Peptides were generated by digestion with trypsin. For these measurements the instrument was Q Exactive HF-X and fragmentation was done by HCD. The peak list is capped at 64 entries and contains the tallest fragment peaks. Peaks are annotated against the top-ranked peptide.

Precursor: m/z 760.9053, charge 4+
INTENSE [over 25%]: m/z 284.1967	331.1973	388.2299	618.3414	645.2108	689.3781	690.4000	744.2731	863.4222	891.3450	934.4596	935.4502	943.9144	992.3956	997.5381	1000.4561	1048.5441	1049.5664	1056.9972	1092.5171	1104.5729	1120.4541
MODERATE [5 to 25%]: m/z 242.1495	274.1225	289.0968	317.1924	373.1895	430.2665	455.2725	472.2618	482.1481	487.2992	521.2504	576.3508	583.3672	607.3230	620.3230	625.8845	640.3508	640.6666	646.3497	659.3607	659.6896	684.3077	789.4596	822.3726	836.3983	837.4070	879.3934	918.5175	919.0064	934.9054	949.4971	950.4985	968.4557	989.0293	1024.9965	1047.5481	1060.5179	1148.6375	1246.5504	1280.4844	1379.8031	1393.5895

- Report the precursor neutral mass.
  Subtract 1.00728 from the m/z and multiply the result by 4: 3039.592 Da.

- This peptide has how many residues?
  It contains 30 residues.

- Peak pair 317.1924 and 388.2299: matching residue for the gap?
  Spacing 71.0375 -> alanine (A), residue mass 71.0371.

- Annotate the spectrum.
  934.4596 is y9, 863.4222 is y8, 690.4000 is b13²⁺, 689.3781 is y7, 618.3414 is y6, 997.5381 is b20²⁺, 1104.5729 is y11, 388.2299 is y4, 487.2992 is y5, 625.8845 is b12²⁺, 373.1895 is int(AMVA), 1379.8031 is b13, 646.3497 is b19³⁺, 576.3508 is b11²⁺, 1047.5481 is y10, 789.4596 is b15²⁺, 583.3672 is b5, 317.1924 is y3, 989.0293 is b20-NH3²⁺, 455.2725 is b4, 242.1495 is int(GIA)

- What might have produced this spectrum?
  RGQIKPGVTTLVEPTSGNTGIAC[+71.0371]AMVAAAR (confidence 90%)

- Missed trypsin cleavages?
  1, namely after R1.

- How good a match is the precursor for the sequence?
  The theoretical m/z is 760.9062, which gives an error of -1.2 ppm.

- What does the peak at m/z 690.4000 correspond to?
  For m/z 690.4000, the assignment is b13²⁺: the first 13 residues (RGQIKPGVTTLVE), charge 2+.